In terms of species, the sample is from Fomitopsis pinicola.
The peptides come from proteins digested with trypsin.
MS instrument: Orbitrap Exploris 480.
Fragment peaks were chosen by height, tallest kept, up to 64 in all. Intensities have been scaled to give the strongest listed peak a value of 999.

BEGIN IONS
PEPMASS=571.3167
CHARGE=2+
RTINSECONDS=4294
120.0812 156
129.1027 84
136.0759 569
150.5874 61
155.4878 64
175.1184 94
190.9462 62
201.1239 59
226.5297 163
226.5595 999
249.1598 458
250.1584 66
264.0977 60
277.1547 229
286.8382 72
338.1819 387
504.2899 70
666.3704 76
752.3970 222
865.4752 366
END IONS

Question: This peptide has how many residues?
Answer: 9 residues.

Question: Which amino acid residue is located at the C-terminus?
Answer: Arginine (R)

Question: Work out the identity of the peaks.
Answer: {"y1 +R": 175.1184, "y2 +Y": 338.1819, "y6": 752.3970, "y7 +L": 865.4752, "b2 +YI": 277.1547, "a2": 249.1598, "internal-LS": 201.1239, "imm. Y": 136.0759}

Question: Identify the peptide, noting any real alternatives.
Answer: YILSVIDYR (0.99)

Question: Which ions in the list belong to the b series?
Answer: b2.